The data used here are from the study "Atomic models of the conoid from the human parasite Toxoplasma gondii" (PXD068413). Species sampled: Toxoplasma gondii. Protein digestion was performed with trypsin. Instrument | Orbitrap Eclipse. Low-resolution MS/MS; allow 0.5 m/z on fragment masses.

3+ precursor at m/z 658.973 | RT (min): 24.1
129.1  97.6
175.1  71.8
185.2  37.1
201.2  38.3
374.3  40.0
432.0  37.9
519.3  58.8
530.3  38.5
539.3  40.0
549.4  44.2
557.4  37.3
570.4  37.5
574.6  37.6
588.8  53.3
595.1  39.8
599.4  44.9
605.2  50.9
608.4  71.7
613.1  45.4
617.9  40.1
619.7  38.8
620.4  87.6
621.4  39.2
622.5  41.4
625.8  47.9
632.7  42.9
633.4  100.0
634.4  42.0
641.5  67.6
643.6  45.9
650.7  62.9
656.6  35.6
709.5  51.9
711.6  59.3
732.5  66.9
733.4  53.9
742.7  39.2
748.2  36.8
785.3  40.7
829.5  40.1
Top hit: LRPTADSEEDEVSNDAAR
Confidence in the match: strong, 90%
Formula: C78H127N25O35 | Monoisotopic mass: 1973.8926 Da | Intensity explained: 20% | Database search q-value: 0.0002 | From protein: Adenylosuccinate lyase, putative (TGME49_277760, A0A125YIR0) | Residues: 50-67 | Taxon: Toxoplasma gondii | Measured neutral mass: 1973.897 Da
Annotation: 175.1: y(1), 633.4: y(6), 732.5: y(7), 617.9: y(11)++, 539.3: b(5), 622.5: b(11)++, 634.4: y(6) iso1